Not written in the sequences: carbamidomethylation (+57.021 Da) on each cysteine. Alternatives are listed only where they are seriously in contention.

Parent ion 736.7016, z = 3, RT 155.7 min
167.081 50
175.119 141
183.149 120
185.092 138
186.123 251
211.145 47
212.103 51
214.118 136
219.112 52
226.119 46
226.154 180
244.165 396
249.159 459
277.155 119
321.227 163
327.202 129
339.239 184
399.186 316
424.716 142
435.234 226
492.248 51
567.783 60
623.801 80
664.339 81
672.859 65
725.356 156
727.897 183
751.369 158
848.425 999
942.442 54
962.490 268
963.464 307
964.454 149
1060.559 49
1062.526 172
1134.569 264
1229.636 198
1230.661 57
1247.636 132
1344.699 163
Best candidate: YLTNKDLNPSVDPSTQPYR 99%
Chemical formula: C97H150N26O33 | Theoretical neutral mass: 2207.0859 Da | Cleavages seen: 10 of 18 | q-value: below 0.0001 | Protein match: Aminopeptidase (TRIADDRAFT_63531, B3RHX6) | Neutral mass: 2207.083 Da | Stretches of unproven order: Y1-L2, T3-N4, K5-N8, P9-S10, T15-Q16, P17-Y18
Marked peaks: 175.119 [y(1)], 435.234 [y(3)], 664.339 [y(5)], 751.369 [y(6)], 848.425 [y(7)], 424.716 [y(7)^2+], 963.464 [y(8)], 1062.526 [y(9)], 623.801 [y(11)^2+], 277.155 [b(2)], 492.248 [b(4)], 962.490 [b(8)], 249.159 [a(2)], 167.081 [int. PS-H2O], 185.092 [int. PS], 212.103 [int. NP], 226.119 [int. QP], 399.186 [int. PSVD]

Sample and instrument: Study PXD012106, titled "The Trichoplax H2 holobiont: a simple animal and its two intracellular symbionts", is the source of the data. The specimen is from Trichoplax sp. H2. FASP digestion of pooled Trichoplax (10 or 30 animals), 0.8-3 ug peptide, nanoLC 75 cm C18 column with 460 min gradient, Q Exactive Plus. Sample details: material: whole animals. The protease here was trypsin. Ion dissociation was performed by HCD.